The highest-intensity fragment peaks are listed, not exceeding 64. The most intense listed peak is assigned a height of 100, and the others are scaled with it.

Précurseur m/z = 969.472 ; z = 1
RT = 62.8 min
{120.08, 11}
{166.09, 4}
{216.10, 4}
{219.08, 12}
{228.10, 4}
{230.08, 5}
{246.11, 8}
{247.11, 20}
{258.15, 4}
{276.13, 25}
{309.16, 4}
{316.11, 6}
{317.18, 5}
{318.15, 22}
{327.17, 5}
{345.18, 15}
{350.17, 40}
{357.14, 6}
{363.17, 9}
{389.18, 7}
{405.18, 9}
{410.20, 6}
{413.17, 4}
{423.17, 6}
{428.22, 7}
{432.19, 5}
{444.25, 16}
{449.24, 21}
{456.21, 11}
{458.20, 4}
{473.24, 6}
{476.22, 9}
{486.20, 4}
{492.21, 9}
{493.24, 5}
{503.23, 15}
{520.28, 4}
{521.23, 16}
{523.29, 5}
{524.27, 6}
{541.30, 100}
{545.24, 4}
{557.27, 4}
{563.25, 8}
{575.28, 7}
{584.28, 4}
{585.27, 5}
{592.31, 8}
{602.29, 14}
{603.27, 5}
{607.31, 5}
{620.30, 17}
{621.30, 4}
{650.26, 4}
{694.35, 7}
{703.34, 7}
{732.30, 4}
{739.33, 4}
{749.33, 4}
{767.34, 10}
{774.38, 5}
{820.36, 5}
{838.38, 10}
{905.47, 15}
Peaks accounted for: 120.08 [F immonium] | 228.10 [SSA-H2O internal] | 246.11 [SSA internal] | 258.15 [SAV internal] | 276.13 [b2] | 318.15 [AVM(ox) internal] | 345.18 [SSAV internal] | 350.17 [y3] | 363.17 [b3] | 389.18 [AVM(ox)A internal] | 432.19 [b4-H2O] | 449.24 [y4] | 493.24 [a5] | 503.23 [b5-H2O] | 520.28 [y5] | 521.23 [b5] | 592.31 [a6] | 602.29 [b6-H2O] | 607.31 [y6] | 620.30 [b6] | 694.35 [y7] | 703.34 [b7-CH4SO] | 749.33 [b7-H2O] | 767.34 [b7] | 774.38 [b8-CH4SO] | 820.36 [b8-H2O] | 838.38 [b8] | 905.47 [prec-CH4SO]
Candidate peptides: {"FQSSAVM(ox)AL": "confident"}
Modifications: oxidation on M7
Formula: C42H68N10O14S
Calculated mass: 968.4637 Da
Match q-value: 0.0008
Neutral mass: 968.465 Da

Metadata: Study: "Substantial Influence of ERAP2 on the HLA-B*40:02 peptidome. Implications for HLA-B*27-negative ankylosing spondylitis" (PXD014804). The sample under study is from Homo sapiens. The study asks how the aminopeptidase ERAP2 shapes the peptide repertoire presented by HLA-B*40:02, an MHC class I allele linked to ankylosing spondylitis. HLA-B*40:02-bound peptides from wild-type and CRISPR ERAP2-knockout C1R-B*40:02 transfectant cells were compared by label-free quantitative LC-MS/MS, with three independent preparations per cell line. Recorded for this sample: strain: HMy2.C1R transfected with HLA-B*40:02; material: B lymphoblastoid cells; extract: HLA class I-bound peptides (W6/32 immunoaffinity, acid elution). The peptides went into the measurement without being digested by a protease. Data were collected with HCD fragmentation on Q Exactive.